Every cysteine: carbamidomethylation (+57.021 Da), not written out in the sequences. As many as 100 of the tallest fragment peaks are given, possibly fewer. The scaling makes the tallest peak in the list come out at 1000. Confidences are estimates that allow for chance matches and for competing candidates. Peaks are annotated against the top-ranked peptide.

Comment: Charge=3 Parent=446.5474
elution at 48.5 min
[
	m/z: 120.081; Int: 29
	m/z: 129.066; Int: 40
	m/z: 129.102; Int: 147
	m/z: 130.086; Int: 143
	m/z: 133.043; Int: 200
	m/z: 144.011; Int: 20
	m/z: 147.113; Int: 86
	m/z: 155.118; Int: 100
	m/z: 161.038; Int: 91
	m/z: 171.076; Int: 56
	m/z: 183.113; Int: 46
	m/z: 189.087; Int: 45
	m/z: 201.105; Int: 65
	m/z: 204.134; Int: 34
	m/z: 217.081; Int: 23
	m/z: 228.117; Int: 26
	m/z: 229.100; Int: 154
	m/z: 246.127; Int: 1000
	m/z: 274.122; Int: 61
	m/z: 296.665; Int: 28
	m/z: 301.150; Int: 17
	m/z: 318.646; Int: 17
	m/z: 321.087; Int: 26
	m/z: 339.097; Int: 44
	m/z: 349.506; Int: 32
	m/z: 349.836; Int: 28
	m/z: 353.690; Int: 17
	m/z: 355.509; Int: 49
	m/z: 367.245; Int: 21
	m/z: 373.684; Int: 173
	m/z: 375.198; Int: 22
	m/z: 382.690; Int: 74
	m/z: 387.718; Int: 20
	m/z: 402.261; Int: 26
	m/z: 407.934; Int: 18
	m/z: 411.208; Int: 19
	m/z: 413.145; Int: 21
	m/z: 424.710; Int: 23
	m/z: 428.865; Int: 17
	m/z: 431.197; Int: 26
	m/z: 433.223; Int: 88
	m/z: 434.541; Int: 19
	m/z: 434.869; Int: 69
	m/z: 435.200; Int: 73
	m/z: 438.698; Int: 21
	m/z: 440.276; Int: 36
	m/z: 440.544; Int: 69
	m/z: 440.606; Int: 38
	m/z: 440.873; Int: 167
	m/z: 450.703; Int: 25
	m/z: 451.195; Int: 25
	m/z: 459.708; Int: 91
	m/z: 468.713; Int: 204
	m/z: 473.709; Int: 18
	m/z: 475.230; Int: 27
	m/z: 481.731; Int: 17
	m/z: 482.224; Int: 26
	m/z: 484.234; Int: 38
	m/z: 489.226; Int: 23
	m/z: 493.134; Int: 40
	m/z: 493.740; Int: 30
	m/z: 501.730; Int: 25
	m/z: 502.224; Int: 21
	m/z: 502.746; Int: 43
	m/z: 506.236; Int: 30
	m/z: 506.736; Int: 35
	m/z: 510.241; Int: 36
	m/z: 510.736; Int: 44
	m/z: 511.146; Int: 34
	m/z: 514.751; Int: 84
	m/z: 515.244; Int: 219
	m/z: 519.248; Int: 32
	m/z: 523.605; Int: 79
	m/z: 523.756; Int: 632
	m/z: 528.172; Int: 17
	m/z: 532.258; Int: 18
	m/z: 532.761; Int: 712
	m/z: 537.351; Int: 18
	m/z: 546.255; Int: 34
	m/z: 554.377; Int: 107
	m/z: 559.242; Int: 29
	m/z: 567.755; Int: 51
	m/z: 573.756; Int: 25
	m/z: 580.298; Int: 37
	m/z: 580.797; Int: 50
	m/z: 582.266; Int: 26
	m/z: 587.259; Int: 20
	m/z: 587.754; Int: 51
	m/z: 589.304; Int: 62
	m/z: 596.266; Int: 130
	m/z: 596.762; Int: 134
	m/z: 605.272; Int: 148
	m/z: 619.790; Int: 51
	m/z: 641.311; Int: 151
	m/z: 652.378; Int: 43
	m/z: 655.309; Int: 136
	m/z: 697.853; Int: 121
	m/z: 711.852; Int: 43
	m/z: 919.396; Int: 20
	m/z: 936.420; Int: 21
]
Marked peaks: 147.113 is y1; 204.134 is y2; 375.198 is y4; 528.172 is y5; 484.234 is y9++; 532.761 is y10++; 355.509 is y10+++; 589.304 is y11++; 274.122 is b2; 482.224 is b8++; 510.736 is b9++; 567.755 is b10++; 596.266 is b11++; 129.102 is y1-H2O; 130.086 is y1-NH3; 301.150 is y3-NH3; 511.146 is y5-NH3; 475.230 is y9-H2O++; 523.756 is y10-H2O++; 580.298 is y11-H2O++; 473.709 is b8-NH3++; 501.730 is b9-H2O++; 502.224 is b9-NH3++; 559.242 is b10-NH3++; 587.259 is b11-H2O++; 587.754 is b11-NH3++; 133.043 is a1; 246.127 is a2; 440.544 is precursor-H2O+++; 440.873 is precursor-NH3+++; 367.245 is int(PIR); 537.351 is int(PIRGI); 580.797 is y11-H2O++ isotope; 596.762 is b11++ isotope
Peptide: CLPIRGIDGNGK plus a calcium ion in place of two protons (+37.947 Da), site not determined
Confidence in the match: 90%

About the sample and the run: Enzyme: trypsin. Acquisition: HCD on Orbitrap Exploris 480.